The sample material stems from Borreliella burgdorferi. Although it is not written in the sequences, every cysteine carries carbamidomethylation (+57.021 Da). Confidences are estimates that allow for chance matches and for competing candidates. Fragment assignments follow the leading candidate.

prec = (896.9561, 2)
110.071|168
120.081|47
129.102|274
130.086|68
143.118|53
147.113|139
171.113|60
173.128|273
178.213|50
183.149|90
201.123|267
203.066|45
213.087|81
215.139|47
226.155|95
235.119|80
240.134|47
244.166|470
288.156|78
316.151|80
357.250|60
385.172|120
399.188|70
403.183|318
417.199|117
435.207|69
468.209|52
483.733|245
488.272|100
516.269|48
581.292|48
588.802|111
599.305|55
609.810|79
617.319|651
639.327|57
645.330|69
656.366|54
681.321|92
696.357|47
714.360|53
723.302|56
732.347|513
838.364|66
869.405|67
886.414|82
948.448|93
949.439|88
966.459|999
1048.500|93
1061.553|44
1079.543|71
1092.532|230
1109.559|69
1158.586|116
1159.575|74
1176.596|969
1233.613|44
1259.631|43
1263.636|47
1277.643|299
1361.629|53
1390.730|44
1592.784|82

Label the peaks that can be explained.
110.071,imm(H)
129.102,y1-18
130.086,y1-17
147.113,y1
173.128,a2
201.123,b2
203.066,internal-SD
215.139,internal-IT
226.155,y2-18
235.119,internal-PH
244.166,y2
288.156,b3
316.151,internal-ISD
385.172,b4-18
403.183,b4
417.199,internal-SDIT
483.733,y8^2
488.272,a5
516.269,b5
588.802,b11^2
599.305,b6-18
617.319,b6
639.327,y11^2
696.357,b7-18
723.302,internal-PHN(+0.98)GCR
732.347,y6
869.405,y7
949.439,y8-17
966.459,y8
1079.543,y9
1158.586,b11-18
1159.575,b11-17
1176.596,b11
1233.613,b12
1259.631,y11-18
1277.643,y11
1390.730,y12
1592.784,y14

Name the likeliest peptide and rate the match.
- SISDITPIPHN(+0.98)GCRPK: 99%

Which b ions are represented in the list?
b2, b3, b4, b5, b6, b11 and b12.

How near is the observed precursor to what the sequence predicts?
Since the calculated m/z is 896.9542, the error works out to +2.2 ppm.

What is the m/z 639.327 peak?
m/z: 639.327 | Ion: y11^2 | Description: the last 11 residues (TPIPHNGCRPK), charge 2+